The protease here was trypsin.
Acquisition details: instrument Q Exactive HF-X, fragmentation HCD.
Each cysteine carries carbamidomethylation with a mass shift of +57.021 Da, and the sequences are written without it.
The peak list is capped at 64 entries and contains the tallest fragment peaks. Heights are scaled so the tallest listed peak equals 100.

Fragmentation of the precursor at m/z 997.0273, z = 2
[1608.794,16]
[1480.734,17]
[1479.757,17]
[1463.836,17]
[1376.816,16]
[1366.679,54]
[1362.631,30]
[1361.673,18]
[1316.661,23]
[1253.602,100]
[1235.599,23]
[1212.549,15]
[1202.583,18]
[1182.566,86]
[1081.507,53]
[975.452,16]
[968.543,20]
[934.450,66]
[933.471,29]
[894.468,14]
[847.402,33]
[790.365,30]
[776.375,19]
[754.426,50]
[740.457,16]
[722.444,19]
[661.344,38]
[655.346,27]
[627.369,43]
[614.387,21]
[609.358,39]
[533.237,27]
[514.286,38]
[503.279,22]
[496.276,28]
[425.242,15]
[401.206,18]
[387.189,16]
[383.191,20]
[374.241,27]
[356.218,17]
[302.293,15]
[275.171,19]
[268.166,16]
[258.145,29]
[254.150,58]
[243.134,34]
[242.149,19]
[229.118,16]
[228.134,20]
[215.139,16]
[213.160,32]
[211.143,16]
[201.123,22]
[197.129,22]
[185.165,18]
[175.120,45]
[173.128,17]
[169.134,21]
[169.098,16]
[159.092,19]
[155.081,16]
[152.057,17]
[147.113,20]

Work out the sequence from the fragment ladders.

For the precursor at m/z 997.0273 in charge state 2+, the neutral mass is 1992.040 Da.

The y ladder begins at 19.018 (water plus a proton) and is read from the C-terminus:
y1 147.113: +128.095 = K
y2 275.171: +128.058 = Q
y3 374.241: +99.070 = V
y4 503.279: +129.038 = E
y6 661.344: +158.065 = a gap consistent with A + S, or G + T
y7 776.375: +115.031 = D
y8 847.402: +71.027 = A
y9 934.450: +87.048 = S
y10 1081.507: +147.057 = F
y11 1182.566: +101.059 = T
y12 1253.602: +71.036 = A
y13 1366.679: +113.077 = L/I
y14 1479.757: +113.078 = L/I
y15 1608.794: +129.037 = E
What is left from the last y ion to MH+: 384.25 = a stretch of undetermined residues

b series (read from the N-terminus; start 1.007, a proton):
b 514.286: +513.279 = a stretch of undetermined residues
b 627.369: +113.083 = L/I
b 740.457: +113.088 = L/I

So far the sequence reads [384.25]ELLATFSAD[158.065]EVQK, with masses in place of the unread parts. L = Leu or Ile.

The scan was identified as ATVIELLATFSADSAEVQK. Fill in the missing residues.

- ATVI: calculated 384.237, observed 384.25
- SA: calculated 158.069, observed 158.065
Total: 1992.042 Da calculated, 1992.040 Da from the precursor.

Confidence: secure, 99%
Assignments:
147.11 y1
155.08 b2-H2O
173.13 internal-TV-CO
185.17 internal-VI-CO
201.12 internal-TV
213.16 internal-VI
215.14 internal-IE-CO
228.13 internal-VQ
229.12 internal-EV
243.13 internal-IE
254.15 b3-H2O
258.15 y2-NH3
275.17 y2
356.22 internal-IEL
374.24 y3
387.19 internal-SAEV
496.28 b5-H2O
503.28 y4
514.29 b5
609.36 b6-H2O
627.37 b6
661.34 y6
722.44 b7-H2O
740.46 b7
776.38 y7
847.40 y8
934.45 y9
1081.51 y10
1182.57 y11
1235.60 y12-H2O
1253.60 y12
1366.68 y13
1479.76 y14
1608.79 y15